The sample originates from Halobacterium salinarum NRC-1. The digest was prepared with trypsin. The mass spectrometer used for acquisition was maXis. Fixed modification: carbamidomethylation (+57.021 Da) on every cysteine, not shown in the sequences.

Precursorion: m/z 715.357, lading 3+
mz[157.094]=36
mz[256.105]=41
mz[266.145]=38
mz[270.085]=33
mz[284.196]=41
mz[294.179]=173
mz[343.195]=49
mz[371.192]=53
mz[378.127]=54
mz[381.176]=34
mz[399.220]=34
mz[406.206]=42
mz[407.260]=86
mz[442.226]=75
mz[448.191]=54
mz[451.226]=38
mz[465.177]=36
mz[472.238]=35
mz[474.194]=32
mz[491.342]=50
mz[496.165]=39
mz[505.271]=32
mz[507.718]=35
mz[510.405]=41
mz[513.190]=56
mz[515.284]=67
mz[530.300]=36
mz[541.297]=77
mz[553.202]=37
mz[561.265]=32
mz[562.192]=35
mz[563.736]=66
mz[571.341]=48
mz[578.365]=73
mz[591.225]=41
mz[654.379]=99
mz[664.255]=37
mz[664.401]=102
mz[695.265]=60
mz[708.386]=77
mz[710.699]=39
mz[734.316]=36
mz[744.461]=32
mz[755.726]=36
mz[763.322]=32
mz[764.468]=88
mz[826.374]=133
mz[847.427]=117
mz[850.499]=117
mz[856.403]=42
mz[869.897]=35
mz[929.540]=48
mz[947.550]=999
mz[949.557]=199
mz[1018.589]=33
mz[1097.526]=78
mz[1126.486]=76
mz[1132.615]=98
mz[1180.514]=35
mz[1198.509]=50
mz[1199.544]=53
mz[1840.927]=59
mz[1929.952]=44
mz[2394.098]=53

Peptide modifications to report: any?
No reportable modification.

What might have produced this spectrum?
#1 LTAFDDYWGGAPSVSAVIFK (0.99)

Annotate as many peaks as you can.
294.179 is y2; 407.260 is y3; 664.401 is y6; 850.499 is y8; 947.550 is y9; 1018.589 is y10; 1132.615 is y12; 856.403 is y16++; 1929.952 is y18; 826.374 is b7; 1126.486 is b10; 929.540 is y9-H2O; 847.427 is y16-H2O++; 1840.927 is y17-H2O; 284.196 is int(AVI); 371.192 is int(PSVS); 378.127 is int(FDD); 442.226 is int(PSVSA); 465.177 is int(DYW); 541.297 is int(PSVSAV)

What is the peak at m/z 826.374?
That peak, m/z 826.374, is b7: the first 7 residues (LTAFDDY), charge 1+.